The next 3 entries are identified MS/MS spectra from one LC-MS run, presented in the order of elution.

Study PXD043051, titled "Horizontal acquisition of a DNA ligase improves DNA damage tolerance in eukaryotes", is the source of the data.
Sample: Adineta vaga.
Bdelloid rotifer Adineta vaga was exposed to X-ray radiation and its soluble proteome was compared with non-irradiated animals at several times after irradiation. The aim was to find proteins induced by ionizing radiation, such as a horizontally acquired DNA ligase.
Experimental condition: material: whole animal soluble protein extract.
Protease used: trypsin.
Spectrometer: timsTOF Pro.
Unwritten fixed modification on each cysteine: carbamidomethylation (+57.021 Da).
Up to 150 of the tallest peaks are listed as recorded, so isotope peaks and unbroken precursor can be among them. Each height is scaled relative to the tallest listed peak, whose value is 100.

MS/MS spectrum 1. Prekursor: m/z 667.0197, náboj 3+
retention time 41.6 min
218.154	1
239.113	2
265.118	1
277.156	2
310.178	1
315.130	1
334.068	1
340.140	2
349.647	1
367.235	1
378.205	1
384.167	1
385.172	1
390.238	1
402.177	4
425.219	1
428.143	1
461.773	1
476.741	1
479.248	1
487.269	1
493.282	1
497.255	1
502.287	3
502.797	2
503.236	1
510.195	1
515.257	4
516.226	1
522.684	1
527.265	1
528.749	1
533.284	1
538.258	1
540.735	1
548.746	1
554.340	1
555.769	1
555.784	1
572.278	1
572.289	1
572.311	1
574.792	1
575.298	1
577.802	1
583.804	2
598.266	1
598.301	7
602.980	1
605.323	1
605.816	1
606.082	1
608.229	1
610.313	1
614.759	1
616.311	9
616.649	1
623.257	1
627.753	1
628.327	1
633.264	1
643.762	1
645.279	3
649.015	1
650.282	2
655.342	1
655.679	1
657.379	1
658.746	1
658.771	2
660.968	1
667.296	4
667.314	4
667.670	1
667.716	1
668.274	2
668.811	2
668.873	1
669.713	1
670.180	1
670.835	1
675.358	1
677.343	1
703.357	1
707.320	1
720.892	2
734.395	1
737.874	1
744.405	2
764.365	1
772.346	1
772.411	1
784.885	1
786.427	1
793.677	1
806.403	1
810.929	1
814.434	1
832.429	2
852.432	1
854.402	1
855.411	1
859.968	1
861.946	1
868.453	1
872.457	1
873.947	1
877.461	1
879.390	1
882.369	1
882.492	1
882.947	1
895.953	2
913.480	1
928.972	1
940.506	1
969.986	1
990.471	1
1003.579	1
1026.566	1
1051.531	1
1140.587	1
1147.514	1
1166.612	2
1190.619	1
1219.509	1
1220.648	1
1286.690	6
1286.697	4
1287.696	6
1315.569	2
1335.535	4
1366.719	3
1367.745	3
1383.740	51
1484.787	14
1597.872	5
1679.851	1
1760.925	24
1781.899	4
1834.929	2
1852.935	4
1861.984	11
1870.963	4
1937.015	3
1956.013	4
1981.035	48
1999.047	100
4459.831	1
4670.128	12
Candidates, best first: {"HTYITPPGEGFRPNLTAK": "99%"}
Share of listed intensity explained: 57% | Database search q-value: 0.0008 | Stretches of unproven order: P7-E9, G10-T16
Peak assignments: 1999.047 [prec]; 1383.740 [y13]; 1760.925 [y16]; 1484.787 [y14]; 1861.984 [y17]; 616.311 [b5]; 598.301 [b5-18]; 1287.696 [y12 isotope]; 1286.690 [y12]; 1597.872 [y15]; 1781.899 [b16]; 515.257 [b4]; 1852.935 [b17]; 402.177 [b3]; 1366.719 [y13-17]; 502.287 [y9^2+]; 1834.929 [b17-18]; 239.113 [b2]; 487.269 [a4]; 1003.579 [y9]; 479.248 [TYIT internal]; 872.457 [y16-17^2+]; 378.205 [TYI internal]; 497.255 [b4-18]; 384.167 [b3-18]; 493.282 [y9-18^2+]; 425.219 [b8-18^2+]; 882.947 [b16-17^2+]

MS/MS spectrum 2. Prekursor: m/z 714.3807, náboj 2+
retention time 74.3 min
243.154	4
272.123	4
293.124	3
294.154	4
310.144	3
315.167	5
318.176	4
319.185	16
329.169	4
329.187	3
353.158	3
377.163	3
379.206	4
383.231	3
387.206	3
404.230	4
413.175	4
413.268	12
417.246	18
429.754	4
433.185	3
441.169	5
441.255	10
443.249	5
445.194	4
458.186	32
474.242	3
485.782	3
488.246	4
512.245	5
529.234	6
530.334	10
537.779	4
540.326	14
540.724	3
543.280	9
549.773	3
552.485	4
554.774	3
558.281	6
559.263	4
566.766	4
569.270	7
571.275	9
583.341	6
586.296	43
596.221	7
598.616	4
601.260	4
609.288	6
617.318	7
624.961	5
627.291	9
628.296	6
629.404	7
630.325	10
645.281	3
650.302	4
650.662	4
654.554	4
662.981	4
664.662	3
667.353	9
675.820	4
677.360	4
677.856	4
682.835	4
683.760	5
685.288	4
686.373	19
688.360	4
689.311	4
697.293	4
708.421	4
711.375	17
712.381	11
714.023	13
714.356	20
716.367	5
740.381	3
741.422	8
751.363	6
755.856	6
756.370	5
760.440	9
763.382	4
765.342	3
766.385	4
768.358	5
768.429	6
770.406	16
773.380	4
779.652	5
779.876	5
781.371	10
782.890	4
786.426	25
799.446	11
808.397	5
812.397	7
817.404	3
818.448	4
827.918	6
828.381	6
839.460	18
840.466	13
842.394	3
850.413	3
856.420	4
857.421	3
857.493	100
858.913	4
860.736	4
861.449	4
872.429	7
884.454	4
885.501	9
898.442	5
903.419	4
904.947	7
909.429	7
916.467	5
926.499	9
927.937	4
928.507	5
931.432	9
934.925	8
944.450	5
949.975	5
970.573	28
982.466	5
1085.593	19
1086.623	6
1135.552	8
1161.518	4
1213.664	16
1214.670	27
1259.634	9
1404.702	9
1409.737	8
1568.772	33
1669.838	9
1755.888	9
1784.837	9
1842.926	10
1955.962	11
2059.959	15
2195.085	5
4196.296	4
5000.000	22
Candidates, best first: {"DVGADIPMVLVGNK": "99%"}
Share of listed intensity explained: 25% | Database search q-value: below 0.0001 | Protein match: small monomeric GTPase (BJG266_LOCUS2022, A0A814DGK7) | Stretches of unproven order: D1-V2, G12-K14
Peak assignments: 857.493 [y8]; 458.186 [b5]; 970.573 [y9]; 1085.593 [y10]; 417.246 [y4]; 1213.664 [y12]; 540.326 [PMVLV internal]; 441.255 [IPMV internal]; 530.334 [y5]; 781.371 [b8-18]; 760.440 [y7]; 543.280 [a6]; 571.275 [b6]; 629.404 [y6]; 898.442 [b9]; 318.176 [y3]; 272.123 [b3]

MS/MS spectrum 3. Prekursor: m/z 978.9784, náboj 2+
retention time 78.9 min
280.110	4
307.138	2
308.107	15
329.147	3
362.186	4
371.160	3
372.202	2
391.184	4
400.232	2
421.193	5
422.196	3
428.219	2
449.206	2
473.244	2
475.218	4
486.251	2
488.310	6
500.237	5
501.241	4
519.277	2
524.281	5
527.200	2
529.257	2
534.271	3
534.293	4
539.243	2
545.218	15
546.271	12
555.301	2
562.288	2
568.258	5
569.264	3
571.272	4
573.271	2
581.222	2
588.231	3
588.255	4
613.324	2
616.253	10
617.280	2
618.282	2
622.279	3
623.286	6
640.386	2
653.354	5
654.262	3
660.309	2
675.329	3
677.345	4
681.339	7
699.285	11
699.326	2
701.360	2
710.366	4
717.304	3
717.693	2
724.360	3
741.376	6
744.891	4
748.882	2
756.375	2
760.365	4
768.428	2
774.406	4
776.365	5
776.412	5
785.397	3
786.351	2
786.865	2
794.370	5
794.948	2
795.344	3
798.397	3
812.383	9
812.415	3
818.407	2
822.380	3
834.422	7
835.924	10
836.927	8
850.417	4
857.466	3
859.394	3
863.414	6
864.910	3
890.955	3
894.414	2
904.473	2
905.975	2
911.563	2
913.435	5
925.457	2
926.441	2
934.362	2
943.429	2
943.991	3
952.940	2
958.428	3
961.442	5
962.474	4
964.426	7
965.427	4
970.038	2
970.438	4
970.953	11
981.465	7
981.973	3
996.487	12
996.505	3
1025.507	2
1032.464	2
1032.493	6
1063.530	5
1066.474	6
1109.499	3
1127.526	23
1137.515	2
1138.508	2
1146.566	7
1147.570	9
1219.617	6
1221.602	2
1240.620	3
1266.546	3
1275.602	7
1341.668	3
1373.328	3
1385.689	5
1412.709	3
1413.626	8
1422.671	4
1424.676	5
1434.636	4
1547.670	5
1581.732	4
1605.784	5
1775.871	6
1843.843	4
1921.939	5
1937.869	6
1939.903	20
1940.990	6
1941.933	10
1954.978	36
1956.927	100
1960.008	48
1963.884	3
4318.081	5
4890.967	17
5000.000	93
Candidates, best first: {"NDVDTATIMANTWTTFR": "90%"}
Share of listed intensity explained: 25% | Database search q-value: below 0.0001 | Stretches of unproven order: N1-V3, D4-T5, N11-T12, T14-R17
Peak assignments: 1956.927 [prec]; 1127.526 [y9]; 545.218 [b5]; 996.487 [y8]; 699.285 [b7-18]; 616.253 [b6]; 812.383 [b8-18]; 794.370 [y6-17]; 961.442 [b9]; 913.435 [y16-17^2+]; 524.281 [y4]; 970.438 [prec-17^2+]; 710.366 [y5]; 329.147 [b3]; 1412.709 [y12]; 717.304 [b7]; 1341.668 [y11]; 1240.620 [y10]; 1109.499 [y9-18]; 943.429 [b9-18]; 1032.464 [b10]; 925.457 [y7]; 527.200 [b5-18]
Apparently also in the isolation window: GGGAFGVFEATDDLSDICK [z=2] - 546.271 [b7]; 822.380 [b9]; 965.427 [y8]; 1066.474 [y9]; 1137.515 [y10]; 1266.546 [y11]; 1413.626 [y12]